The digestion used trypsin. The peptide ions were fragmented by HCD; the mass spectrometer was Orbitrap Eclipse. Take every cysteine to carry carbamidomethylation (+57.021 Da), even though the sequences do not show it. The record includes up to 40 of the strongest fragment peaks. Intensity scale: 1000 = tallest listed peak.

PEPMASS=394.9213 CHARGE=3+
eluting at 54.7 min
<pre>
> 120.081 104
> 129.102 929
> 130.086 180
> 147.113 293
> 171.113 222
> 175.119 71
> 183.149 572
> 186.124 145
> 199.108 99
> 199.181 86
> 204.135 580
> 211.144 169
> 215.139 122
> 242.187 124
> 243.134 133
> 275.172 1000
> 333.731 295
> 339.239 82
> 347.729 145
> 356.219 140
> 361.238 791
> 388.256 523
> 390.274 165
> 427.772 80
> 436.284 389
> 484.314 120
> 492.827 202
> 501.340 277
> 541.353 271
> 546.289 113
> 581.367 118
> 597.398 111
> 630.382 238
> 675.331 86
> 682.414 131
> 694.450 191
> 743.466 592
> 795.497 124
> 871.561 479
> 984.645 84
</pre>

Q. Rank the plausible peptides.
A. TPIKLELIAGK
Confidence in the match: 0.99

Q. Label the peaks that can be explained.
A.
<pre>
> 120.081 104 [none]
> 129.102 929 [y1-H2O]
> 130.086 180 [y1-NH3]
> 147.113 293 [y1]
> 171.113 222 [a2]
> 175.119 71 [none]
> 183.149 572 [int. PI-CO]
> 186.124 145 [y2-H2O]
> 199.108 99 [b2]
> 199.181 86 [none]
> 204.135 580 [y2]
> 211.144 169 [int. PI]
> 215.139 122 [int. LE-CO]
> 242.187 124 [int. IK]
> 243.134 133 [int. LE]
> 275.172 1000 [y3]
> 333.731 295 [none]
> 339.239 82 [int. PIK]
> 347.729 145 [none]
> 356.219 140 [int. LEL]
> 361.238 791 [y10+++]
> 388.256 523 [y4]
> 390.274 165 [none]
> 427.772 80 [y8-NH3++]
> 436.284 389 [y8++]
> 484.314 120 [y5-NH3]
> 492.827 202 [y9++]
> 501.340 277 [y5]
> 541.353 271 [y10++]
> 546.289 113 [none]
> 581.367 118 [int. PIKLE]
> 597.398 111 [none]
> 630.382 238 [y6]
> 675.331 86 [none]
> 682.414 131 [b6]
> 694.450 191 [int. PIKLEL]
> 743.466 592 [y7]
> 795.497 124 [b7]
> 871.561 479 [y8]
> 984.645 84 [y9]
</pre>